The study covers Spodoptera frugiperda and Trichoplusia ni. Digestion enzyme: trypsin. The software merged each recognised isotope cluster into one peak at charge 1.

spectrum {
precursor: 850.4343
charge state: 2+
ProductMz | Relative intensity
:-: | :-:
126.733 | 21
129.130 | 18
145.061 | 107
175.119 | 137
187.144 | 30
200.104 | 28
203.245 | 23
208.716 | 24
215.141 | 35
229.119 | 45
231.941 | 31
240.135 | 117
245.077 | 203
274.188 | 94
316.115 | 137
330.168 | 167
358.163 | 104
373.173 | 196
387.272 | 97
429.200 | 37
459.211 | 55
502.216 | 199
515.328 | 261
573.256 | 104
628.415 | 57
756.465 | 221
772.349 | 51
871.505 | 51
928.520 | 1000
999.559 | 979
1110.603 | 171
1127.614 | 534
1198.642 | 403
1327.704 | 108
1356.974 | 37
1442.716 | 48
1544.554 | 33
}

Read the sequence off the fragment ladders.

With m/z 850.4343 and charge 2+, the precursor has a neutral mass of 1698.854 Da.

Series: y; read from: C-terminus; start: water plus a proton (19.018):
y1 175.119: +156.101 = R
y2 274.188: +99.069 = V
y3 387.272: +113.084 = L/I
y? 515.328: +128.056 = a gap (could be Q, or A + G, in either order)
y? 628.415: +113.087 = L/I
y? 756.465: +128.050 = Q
y? 871.505: +115.040 = D
y? 928.520: +57.015 = G
y? 999.559: +71.039 = A
y? 1127.614: +128.055 = Q
y? 1198.642: +71.028 = A
y? 1327.704: +129.062 = E
y? 1442.716: +115.012 = D
Delta (MH+ - last y): 257.15 = a gap (could be E + K, or R + T, in either order)

b series, read from the N-terminus, starting from a proton (1.007):
b? 145.061: +144.054 = a gap (could be G + S, in either order)
b? 373.173: +228.112 = a gap (could be D + L/I, or E + V, or M + P, in either order)
b? 502.216: +129.043 = E
b? 573.256: +71.040 = A
b? 772.349: +199.093 = a gap (could be A + Q, in either order)

b 145.061 plus y 1442.716 differs from the neutral mass plus two protons by 113.09 = L/I

Putting the steps together: (144.054 Da)LDEAQAGDQL(128.056 Da)LVR. This is not a full sequence. Leu and Ile weigh the same, so both are written L.

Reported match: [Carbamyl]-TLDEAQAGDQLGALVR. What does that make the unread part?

[Carbamyl]-T accounts for the 144.054 gap (calc. 144.053).
GA accounts for the 128.056 gap (calc. 128.059).
Total: 1698.854 Da calculated, 1698.854 Da from the precursor.

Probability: 90%
What each peak is: y9 at 928.520, y10 at 999.559, y11 at 1127.614, y12 at 1198.642, y5 at 515.328, y7 at 756.465, int. DE at 245.077, b4 at 502.216, b3 at 373.173, y11-NH3 at 1110.603, int. DEA at 316.115, y1 at 175.119, b2-H2O at 240.135, y13 at 1327.704, b1 at 145.061, int. LDE at 358.163, b5 at 573.256, y3 at 387.272, y2 at 274.188, y6 at 628.415, b7 at 772.349, y8 at 871.505, y14 at 1442.716, int. LD at 229.119, int. LDEA at 429.200, int. AQ at 200.104